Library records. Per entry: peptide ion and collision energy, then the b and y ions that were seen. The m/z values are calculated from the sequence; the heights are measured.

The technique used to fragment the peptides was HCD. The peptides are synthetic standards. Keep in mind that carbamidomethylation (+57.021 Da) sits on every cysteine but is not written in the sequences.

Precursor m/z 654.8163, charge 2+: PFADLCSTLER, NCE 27
175.119	20	y1
245.128	62	b2
303.166	3	y5²⁺
304.162	8	y2
316.166	25	b3
431.193	36	b4
439.724	4	y7²⁺
518.293	6	y4
544.277	17	b5
605.325	24	y5
606.290	10	y10²⁺
704.307	7	b6
765.356	54	y6
878.440	35	y7
993.467	41	y8
1064.504	100	y9
1211.573	38	y10

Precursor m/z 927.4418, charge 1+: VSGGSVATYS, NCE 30
187.108	15	b2
244.129	6	b3
269.113	35	y2
301.151	32	b4
388.183	83	b5
441.198	100	y4
487.251	35	b6
540.266	41	y5
558.288	25	b7
659.336	14	b8
741.341	2	y8
822.399	6	b9

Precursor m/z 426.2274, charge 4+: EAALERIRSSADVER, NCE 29
175.119	18	y1
201.087	1	b2
202.119	3	y3²⁺
259.632	1	y4²⁺
304.162	34	y2
396.886	5	y10³⁺
403.230	22	y3
433.893	7	b12³⁺
439.901	31	y11³⁺
460.233	1	y8²⁺
477.595	49	y12³⁺
501.274	100	y13³⁺
516.775	2	y9²⁺
518.257	9	y4
524.953	25	y14³⁺
557.304	2	b10²⁺
589.294	1	y5
592.823	1	b11²⁺
650.336	2	b12²⁺
763.358	1	y7

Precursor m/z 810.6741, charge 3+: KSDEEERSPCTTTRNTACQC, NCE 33
179.048	45	y1
216.134	7	b2
307.107	11	y2
331.161	8	b3
467.138	9	y3
589.246	4	b5
839.378	6	b14²⁺
856.867	4	y14²⁺
874.390	7	b7
909.367	6	y7
921.388	15	y15²⁺
946.924	8	b16²⁺
961.422	7	b8
982.442	23	b17²⁺
985.909	11	y16²⁺
1010.414	7	y8
1050.431	27	y17²⁺
1062.458	23	b18²⁺
1107.944	31	y18²⁺
1111.462	8	y9
1126.487	22	b19²⁺
1151.460	100	y19²⁺
1212.510	7	y10
1469.593	6	y12

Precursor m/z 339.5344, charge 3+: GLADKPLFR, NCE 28
171.113	7	b2
175.119	5	y1
266.666	4	y4²⁺
322.187	6	y2
330.713	12	y5²⁺
388.227	5	y6²⁺
423.745	22	y7²⁺
435.271	7	y3
480.287	1	y8²⁺
532.324	100	y4
660.419	7	y5
775.446	3	y6

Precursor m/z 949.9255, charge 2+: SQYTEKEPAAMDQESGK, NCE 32
204.134	12	y2
216.098	65	b2
291.166	30	y3
379.161	15	b3
420.209	8	y4
480.209	9	b4
548.267	26	y5
663.294	14	y6
794.335	9	y7
842.380	10	y15²⁺
865.372	13	y8
866.389	35	b7
936.409	9	y9
1033.462	100	y10
1034.479	41	b9
1162.505	26	y11
1290.599	11	y12
1520.690	17	y14

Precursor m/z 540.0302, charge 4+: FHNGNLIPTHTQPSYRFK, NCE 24
147.113	1	y1
285.135	2	b2
285.625	1	b5²⁺
294.181	1	y2
342.167	5	b6²⁺
388.537	1	y9³⁺
398.709	4	b7²⁺
399.219	2	y6²⁺
454.570	12	y11³⁺
492.265	1	y12³⁺
513.772	1	y8²⁺
515.592	1	b14³⁺
566.288	1	b10²⁺
570.242	5	b5
582.301	3	y9²⁺
613.346	1	y4
624.995	1	y16³⁺
632.825	2	y10²⁺
670.682	1	y17³⁺
681.352	100	y11²⁺
683.326	38	b6
700.378	1	y5
737.894	3	y12²⁺
796.410	3	b7
797.430	4	y6
925.489	1	y7
1026.537	1	y8